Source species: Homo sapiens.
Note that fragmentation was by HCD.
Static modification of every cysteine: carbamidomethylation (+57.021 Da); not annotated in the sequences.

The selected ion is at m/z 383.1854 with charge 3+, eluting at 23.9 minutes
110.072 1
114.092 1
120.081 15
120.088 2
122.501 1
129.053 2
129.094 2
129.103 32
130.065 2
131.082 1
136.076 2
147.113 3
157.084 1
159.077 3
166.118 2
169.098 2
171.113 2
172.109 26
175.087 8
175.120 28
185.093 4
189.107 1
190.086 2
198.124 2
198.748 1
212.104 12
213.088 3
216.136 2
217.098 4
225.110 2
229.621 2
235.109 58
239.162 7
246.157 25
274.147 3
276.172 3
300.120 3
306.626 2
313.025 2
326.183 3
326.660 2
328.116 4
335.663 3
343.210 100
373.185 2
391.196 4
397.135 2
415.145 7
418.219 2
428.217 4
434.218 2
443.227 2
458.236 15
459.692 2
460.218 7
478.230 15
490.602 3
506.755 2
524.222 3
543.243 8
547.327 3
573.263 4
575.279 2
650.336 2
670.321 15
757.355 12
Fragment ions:
175.12 → y1
246.16 → y2
343.21 → y3
172.11 → y3^2+
458.24 → y4
229.62 → y4^2+
573.26 → y5
670.32 → y6
335.66 → y6^2+
757.36 → y7
443.23 → y8^2+
391.20 → b3
478.23 → b4
575.28 → b5
326.18 → y3-NH3
326.66 → y6-H2O^2+
434.22 → y8-H2O^2+
373.19 → b3-H2O
460.22 → b4-H2O
235.11 → a2
169.10 → PA internal
185.09 → SP internal
198.12 → KS-H2O internal
213.09 → PD internal
216.14 → KS internal
276.17 → FK internal
300.12 → SPD internal
328.12 → PDD internal
415.15 → SPDD internal
428.22 → KSPD internal
120.08 → imm. F
Peptide call: DFKSPDDPAR (99%)
Modifications: none; Cleavages seen: 8 of 9; Precursor neutral mass: 1146.534 Da; Residues whose order the peaks leave open: D1-F2